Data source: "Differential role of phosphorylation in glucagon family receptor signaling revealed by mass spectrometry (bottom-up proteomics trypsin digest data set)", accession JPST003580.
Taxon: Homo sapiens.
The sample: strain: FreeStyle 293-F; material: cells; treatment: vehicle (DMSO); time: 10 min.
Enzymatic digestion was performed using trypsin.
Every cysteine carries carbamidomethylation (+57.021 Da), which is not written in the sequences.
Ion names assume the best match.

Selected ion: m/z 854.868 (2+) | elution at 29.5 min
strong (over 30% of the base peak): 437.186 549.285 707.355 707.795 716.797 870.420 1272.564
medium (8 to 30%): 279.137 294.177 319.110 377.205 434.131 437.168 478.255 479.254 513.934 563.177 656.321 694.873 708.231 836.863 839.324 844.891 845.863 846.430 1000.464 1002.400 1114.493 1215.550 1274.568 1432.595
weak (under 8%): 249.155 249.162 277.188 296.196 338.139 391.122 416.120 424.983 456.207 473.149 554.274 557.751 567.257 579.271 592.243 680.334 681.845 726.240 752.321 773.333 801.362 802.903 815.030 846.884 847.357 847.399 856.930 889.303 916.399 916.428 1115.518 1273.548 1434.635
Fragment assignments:
y3 +ETK: 377.21
y4 +T: 478.26
y5 +A: 549.29
y7 +GT: 707.36
y8 +Y: 870.42
y10 +DE: 1114.49
y10++: 557.75
y11 +T: 1215.55
y12 +G: 1272.56
y13 +C: 1432.60
y13++: 716.80
y14++ +L: 773.33
b3 +YLC: 437.19
b7: 839.32
b8 +Y: 1002.40
y13-H2O++: 707.80
a2: 249.16
p-H2O++: 845.86
internal-CGT: 319.11
Leading candidate: YLCGTDEYGTATETK
ID confidence: 0.99
Formula: C72H109N17O29S
Monoisotopic mass: 1707.7298 Da
Explained intensity: 59%
Source protein: Methionine--tRNA ligase, cytoplasmic (MARS1, P56192)
Position in protein: 307-321
Cleavage: one end was not made by the enzyme
Residues the ladder does not order: D6-E7, G9-T10, E13-K15